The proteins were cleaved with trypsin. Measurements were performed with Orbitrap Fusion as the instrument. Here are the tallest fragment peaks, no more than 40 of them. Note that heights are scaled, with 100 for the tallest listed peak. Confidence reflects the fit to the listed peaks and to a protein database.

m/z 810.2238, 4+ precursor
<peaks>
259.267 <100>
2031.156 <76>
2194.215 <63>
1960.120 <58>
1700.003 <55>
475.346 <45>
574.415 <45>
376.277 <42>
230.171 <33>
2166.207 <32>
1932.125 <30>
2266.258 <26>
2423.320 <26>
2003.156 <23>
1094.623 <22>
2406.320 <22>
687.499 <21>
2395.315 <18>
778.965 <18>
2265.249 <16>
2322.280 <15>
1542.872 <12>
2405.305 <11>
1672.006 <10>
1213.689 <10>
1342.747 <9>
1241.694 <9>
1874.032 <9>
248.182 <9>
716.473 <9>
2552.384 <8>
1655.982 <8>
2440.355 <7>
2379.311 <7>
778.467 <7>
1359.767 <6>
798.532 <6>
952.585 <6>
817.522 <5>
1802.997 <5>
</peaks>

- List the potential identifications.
  [TMT6plex]-K[TMT6plex]ETYNFTK[TMT6plex]PYAYAGTQIVVK[TMT6plex] (confidence 0.99)

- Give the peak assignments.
  230.171: whole tag
376.277: y1
475.346: y2
574.415: y3
687.499: y4
716.473: b2
798.532: y5-NH3
817.522: b3
1094.623: b5
1241.694: b6
1342.747: b7
1672.006: a8
1700.003: b8
1932.125: a10
1960.120: b10
2003.156: a11
2031.156: b11
2194.215: b12
2265.249: b13
2266.258: b13 isotope
2322.280: b14
2405.305: b15-H2O
2406.320: b15-NH3
2423.320: b15

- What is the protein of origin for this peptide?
  Probable amino-acid-binding protein YxeM (yxeM, P54952), residues 106 to 125.